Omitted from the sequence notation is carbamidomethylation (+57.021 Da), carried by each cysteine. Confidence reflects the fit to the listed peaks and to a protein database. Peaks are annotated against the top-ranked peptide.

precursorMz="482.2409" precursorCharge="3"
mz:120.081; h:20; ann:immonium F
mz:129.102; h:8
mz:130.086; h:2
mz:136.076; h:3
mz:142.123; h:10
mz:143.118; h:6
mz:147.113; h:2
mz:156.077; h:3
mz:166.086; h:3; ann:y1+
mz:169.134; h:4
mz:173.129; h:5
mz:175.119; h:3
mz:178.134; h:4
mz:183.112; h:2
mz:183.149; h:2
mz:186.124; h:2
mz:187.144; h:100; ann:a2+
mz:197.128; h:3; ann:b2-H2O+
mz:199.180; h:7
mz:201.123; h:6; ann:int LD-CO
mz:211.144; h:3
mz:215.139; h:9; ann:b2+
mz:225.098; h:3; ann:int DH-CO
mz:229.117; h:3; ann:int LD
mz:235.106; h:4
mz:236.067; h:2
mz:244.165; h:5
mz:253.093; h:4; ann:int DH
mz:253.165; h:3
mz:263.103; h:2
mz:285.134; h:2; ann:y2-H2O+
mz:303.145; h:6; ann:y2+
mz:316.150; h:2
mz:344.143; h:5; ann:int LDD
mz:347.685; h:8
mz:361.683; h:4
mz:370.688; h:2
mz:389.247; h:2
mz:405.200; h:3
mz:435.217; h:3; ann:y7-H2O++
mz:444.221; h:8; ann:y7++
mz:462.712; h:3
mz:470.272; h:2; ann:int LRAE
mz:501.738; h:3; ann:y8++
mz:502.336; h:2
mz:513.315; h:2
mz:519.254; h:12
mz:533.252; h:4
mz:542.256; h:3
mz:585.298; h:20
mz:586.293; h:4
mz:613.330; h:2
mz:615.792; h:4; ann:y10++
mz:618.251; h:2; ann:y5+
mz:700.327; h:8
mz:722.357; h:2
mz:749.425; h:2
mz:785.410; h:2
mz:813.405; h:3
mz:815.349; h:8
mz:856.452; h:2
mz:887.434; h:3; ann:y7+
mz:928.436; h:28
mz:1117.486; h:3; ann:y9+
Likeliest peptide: TILDDLRAEDHF
Reliability: 95%
Modified residues: none | Chemical formula: C63H97N17O22 | Calculated mass: 1443.6994 Da | Intensity explained: 48% | Backbone bonds with an ion: 7 of 11 | Measured neutral mass: 1443.701 Da | Residues the ladder does not order: T1-I2, L6-R7, A8-D10

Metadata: Proteins were digested with trypsin. The spectra were recorded on Q Exactive.